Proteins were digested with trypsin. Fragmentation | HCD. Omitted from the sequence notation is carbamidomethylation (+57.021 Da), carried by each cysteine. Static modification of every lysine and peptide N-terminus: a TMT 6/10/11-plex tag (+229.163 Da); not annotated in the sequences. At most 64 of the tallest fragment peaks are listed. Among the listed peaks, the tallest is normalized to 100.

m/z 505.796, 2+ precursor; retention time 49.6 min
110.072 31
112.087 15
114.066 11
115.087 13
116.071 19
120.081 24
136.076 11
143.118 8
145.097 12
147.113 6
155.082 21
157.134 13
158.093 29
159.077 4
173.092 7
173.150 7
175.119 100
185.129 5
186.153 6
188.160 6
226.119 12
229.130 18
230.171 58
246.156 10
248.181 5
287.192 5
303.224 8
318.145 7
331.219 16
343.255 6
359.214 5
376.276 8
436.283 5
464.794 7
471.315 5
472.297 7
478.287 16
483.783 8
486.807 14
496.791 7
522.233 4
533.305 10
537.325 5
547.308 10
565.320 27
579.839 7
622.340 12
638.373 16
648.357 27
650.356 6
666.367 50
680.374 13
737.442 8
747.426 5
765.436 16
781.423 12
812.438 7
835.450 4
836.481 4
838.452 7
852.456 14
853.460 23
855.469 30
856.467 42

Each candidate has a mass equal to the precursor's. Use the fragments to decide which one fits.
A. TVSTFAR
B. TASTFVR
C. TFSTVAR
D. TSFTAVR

C, namely TFSTVAR. Per candidate, the matched b and y ions number 6 for A, 4 for B, 10 for C and 6 for D.

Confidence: 99%
Fragment annotation: 112.09 -> imm. R-NH3, 120.08 -> imm. F, 158.09 -> y1-NH3, 175.12 -> y1, 229.13 -> y2-NH3, 230.17 -> whole tag, 246.16 -> y2, 303.22 -> a1, 331.22 -> b1, 478.29 -> b2, 496.79 -> parent-H2O²⁺, 533.31 -> y5, 537.33 -> a3, 547.31 -> b3-H2O, 565.32 -> b3, 638.37 -> a4, 648.36 -> b4-H2O, 666.37 -> b4, 680.37 -> y6, 737.44 -> a5, 747.43 -> b5-H2O, 765.44 -> b5, 836.48 -> b6